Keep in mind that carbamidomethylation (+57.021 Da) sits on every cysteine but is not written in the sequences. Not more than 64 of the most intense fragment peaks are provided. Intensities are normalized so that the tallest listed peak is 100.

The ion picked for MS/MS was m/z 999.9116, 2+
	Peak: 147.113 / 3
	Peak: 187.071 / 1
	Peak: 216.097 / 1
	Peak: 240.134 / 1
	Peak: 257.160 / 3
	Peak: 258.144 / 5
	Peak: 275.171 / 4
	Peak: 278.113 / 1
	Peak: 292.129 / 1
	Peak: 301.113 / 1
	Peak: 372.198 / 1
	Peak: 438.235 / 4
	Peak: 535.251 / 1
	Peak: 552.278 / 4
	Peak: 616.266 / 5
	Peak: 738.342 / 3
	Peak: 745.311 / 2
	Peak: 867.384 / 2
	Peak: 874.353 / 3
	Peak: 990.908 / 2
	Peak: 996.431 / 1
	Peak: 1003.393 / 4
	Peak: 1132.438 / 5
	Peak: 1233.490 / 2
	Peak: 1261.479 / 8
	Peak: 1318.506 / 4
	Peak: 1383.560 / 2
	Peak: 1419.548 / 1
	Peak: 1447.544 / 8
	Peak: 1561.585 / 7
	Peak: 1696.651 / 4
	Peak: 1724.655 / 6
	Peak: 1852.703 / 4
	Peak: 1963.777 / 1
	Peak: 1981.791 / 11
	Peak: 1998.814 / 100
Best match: SQREDEEEEEGENYQK
Match confidence: 99%
Modifications: none
Theoretical neutral mass: 1997.8086 Da
Matched intensity: 94%
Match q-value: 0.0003
Source protein: Secretogranin-1 (CHGB, P05060)
Order not shown by the fragments: S1-Q2, E4-D5
Peak identities: y1 +K at 147.113 | y2 +Q at 275.171 | y3 +Y at 438.235 | y4 +N at 552.278 | y6 +GE at 738.342 | y7 +E at 867.384 | y8 +E at 996.431 | y11 +EEE at 1383.560 | b2 +SQ at 216.097 | b3 +R at 372.198 | b5 +ED at 616.266 | b6 +E at 745.311 | b7 +E at 874.353 | b8 +E at 1003.393 | b9 +E at 1132.438 | b10 +E at 1261.479 | b11 +G at 1318.506 | b12 +E at 1447.544 | b13 +N at 1561.585 | b14 +Y at 1724.655 | b15 +Q at 1852.703 | y2-H2O at 257.160 | y2-NH3 at 258.144 | y4-NH3 at 535.251 | a10 at 1233.490 | a12 at 1419.548 | a14 at 1696.651 | prec-H2O++ at 990.908 | prec at 1998.814 | EG internal at 187.071 | NY internal at 278.113 | YQ internal at 292.129 | GEN internal at 301.113

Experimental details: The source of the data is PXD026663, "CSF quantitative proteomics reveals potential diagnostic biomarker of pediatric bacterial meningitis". Taxon: Homo sapiens. Sample details: material: cerebrospinal fluid. For digestion, trypsin was used. Instrument | Q Exactive. Charge deconvolution was applied to those fragments whose charge was readable.